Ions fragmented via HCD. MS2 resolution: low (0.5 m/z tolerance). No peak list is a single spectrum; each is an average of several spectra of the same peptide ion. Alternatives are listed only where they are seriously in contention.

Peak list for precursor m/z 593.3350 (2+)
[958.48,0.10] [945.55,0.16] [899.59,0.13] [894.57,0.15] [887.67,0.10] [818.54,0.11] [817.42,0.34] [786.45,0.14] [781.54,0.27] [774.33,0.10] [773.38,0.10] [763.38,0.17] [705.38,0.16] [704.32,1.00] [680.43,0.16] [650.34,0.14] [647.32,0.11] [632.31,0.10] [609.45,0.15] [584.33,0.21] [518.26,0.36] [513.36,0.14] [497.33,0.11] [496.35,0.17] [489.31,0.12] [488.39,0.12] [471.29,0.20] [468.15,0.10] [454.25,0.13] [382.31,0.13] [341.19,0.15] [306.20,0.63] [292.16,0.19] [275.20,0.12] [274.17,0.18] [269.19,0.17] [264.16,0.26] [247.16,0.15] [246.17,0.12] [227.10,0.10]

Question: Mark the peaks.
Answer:
y2 269.19
y3 382.31
y4 496.35
y5 609.45
y6 680.43
y7 781.54
y8 894.57
b2 292.16
b2-H2O 274.17
b4-H2O 488.39
b7-H2O 786.45
b8-H2O 899.59
a2 264.16
precursor-H2O++ 584.33

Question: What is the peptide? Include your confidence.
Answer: QYITALNIIH
Conf.: 99%

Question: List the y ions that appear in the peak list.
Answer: y2, y3, y4, y5, y6, y7 and y8.

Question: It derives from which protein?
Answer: Formate acetyltransferase 1 (pflB, P09373), residues 490 to 499.

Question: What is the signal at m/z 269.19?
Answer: m/z 269.19 = y2; the last 2 residues (IH), charge 1+.